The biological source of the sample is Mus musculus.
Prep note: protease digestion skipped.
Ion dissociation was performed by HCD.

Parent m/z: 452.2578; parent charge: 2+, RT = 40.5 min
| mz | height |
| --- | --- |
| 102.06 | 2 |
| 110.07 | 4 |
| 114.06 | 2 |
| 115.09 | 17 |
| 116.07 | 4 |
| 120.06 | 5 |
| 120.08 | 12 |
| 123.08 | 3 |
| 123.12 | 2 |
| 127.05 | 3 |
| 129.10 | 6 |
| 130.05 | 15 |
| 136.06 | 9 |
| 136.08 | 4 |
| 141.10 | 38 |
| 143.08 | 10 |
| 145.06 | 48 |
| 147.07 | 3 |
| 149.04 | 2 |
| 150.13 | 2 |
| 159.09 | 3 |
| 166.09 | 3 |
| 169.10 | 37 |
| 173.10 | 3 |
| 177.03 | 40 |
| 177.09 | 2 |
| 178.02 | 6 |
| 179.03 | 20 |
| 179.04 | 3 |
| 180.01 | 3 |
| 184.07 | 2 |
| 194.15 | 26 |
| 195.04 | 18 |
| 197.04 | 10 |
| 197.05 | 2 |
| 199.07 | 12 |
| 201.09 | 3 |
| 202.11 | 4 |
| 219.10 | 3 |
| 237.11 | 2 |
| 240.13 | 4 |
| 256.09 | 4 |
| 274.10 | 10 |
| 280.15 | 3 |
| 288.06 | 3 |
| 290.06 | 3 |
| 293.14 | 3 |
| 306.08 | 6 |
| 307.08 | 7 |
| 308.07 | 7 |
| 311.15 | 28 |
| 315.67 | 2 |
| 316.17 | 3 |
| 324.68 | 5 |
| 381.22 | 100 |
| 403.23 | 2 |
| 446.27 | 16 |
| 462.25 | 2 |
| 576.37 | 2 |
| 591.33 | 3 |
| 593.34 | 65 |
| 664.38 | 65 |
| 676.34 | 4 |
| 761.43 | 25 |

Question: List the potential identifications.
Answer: AAPAFSRAL (confidence 99%)

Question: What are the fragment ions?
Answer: y7++ at 381.22, y6+ at 664.38, y5+ at 593.34, int. AP-CO at 141.10, int. AP at 169.10, y7+ at 761.43, a2+ at 115.09, y4+ at 446.27, F immonium at 120.08, b2+ at 143.08, b3+ at 240.13, int. PAF at 316.17, int. AFSR at 462.25

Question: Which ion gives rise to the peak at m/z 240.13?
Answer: The annotation at m/z 240.13 is b3+, which stands for the first 3 residues (AAP), charge 1+.

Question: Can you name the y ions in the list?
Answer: y4, y5, y6 and y7.

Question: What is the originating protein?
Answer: Heat shock protein beta-1 (Hspb1, P14602), residues 73 to 81.

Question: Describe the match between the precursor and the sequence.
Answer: The theoretical value, m/z 452.2560, yields a relative error of +4.0 ppm.